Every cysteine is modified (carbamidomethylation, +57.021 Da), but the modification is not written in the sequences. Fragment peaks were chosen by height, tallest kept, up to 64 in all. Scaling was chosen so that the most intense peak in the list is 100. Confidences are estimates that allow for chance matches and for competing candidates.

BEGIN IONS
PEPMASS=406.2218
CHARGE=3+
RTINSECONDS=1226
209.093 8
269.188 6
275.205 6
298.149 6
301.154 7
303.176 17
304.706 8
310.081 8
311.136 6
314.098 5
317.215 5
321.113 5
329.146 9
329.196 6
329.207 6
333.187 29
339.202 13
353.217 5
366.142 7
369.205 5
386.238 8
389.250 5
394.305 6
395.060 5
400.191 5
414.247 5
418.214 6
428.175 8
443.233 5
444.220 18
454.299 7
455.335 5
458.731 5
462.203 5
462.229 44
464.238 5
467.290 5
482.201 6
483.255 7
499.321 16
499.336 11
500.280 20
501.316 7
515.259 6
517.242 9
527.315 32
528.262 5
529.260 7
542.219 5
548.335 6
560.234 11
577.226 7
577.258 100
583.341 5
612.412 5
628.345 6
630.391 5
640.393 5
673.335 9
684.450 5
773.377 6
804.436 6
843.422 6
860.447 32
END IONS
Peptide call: LDKGLIDESAR
Certainty: very high
Molecular formula: C51H89N15O19
Theoretical neutral mass: 1215.6459 Da
From protein: Methylglutaconyl-CoA hydratase (CCNA_02251, A0A0H3CA75)
Species: Caulobacter vibrioides
Observed mass: 1215.644 Da
Peak labels: 333.187 is y3, 462.229 is y4, 577.258 is y5, 860.447 is y8, 527.315 is b5, 640.393 is b6, 444.220 is y4-H2O, 560.234 is y5-NH3, 843.422 is y8-NH3, 339.202 is b3-H2O, 499.321 is a5

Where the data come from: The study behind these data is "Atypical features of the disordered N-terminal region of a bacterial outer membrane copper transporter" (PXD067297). This one is from Caulobacter vibrioides NA1000. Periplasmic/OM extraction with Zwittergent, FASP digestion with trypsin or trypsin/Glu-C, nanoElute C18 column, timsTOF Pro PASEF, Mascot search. Sample conditions: strain: NA1000; medium: PYE. Protein cleavage by trypsin. The data come from timsTOF Pro.